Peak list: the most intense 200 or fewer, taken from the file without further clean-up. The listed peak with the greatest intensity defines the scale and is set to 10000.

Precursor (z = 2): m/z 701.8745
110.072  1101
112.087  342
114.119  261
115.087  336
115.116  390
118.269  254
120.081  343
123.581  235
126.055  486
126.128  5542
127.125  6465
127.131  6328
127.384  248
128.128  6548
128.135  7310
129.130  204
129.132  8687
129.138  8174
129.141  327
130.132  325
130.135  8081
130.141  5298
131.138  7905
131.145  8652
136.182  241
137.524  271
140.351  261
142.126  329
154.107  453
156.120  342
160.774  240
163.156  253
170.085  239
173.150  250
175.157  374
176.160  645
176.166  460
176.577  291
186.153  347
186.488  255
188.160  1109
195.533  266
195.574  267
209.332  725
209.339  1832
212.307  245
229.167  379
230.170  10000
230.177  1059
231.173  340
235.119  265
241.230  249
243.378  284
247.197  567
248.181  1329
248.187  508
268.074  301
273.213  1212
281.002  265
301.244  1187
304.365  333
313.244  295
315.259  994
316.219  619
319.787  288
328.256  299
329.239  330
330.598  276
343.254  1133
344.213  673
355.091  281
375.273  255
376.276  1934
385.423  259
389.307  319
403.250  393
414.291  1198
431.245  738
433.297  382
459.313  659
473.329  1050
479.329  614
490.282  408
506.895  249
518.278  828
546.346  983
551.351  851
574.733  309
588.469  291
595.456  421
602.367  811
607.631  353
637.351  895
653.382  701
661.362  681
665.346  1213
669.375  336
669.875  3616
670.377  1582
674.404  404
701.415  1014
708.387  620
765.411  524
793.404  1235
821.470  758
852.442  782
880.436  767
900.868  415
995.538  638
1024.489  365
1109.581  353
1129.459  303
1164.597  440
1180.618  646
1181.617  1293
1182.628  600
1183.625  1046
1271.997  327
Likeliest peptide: (+229.16)-NSSFQSM(+15.99)K(+229.16), 90%
Precursor error: +1.2 ppm
Explained intensity: 73%
Bonds covered: 7 of 7
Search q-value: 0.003
Species: Homo sapiens
Stretches of unproven order: none
Matched peaks: 120.081: imm(F); 126.128: tag reporter; 127.125: tag reporter; 127.131: tag reporter; 128.128: tag reporter; 128.135: tag reporter; 129.130: tag reporter; 129.132: tag reporter; 129.138: tag reporter; 129.141: tag reporter; 130.132: tag reporter; 130.135: tag reporter; 130.141: tag reporter; 131.138: tag reporter; 131.145: tag reporter; 230.170: tag ion; 231.173: tag ion isotope; 316.219: a(1); 344.213: b(1); 376.276: y(1); 403.250: a(2); 431.245: b(2); 459.313: y(2)-CH4SO; 490.282: a(3); 518.278: b(3); 546.346: y(3)-CH4SO; 637.351: a(4); 665.346: b(4); 669.875: precursor-CH4SO^2; 670.377: precursor-CH4SO^2 isotope; 674.404: y(4)-CH4SO; 765.411: a(5); 793.404: b(5); 821.470: y(5)-CH4SO; 852.442: a(6); 880.436: b(6); 995.538: y(7)-CH4SO

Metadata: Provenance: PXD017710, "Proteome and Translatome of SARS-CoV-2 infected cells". organism=Homo sapiens. The sample was digested using trypsin. Instrument = Q Exactive HF; fragmentation = HCD.